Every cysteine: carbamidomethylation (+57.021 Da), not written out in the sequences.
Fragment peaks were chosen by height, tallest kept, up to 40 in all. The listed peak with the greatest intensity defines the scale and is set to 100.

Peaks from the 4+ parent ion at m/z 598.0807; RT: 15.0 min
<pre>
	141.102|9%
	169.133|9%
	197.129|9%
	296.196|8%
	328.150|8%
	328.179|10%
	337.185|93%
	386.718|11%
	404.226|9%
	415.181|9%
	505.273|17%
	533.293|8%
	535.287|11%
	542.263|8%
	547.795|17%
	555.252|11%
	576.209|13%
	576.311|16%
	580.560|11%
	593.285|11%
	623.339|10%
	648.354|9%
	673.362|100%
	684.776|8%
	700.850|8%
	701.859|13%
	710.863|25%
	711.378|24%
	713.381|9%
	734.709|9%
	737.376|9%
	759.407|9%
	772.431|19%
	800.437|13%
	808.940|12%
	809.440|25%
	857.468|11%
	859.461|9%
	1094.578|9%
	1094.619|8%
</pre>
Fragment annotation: none
Rank 1: no confident match

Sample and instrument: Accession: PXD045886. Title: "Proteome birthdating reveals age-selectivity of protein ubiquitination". organism=Homo sapiens. The study develops proteome birthdating, which barcodes proteins by their time of synthesis with NeuCode isotopic lysine labels, to measure turnover and the age distribution of ubiquitinated proteins in human cells. These two runs are vehicle (DMSO) treated replicates. Sample details: treatment: vehicle (DMSO). Peptides were generated by digestion with trypsin. Spectra were acquired by HCD fragmentation; the instrument was Orbitrap Fusion Lumos.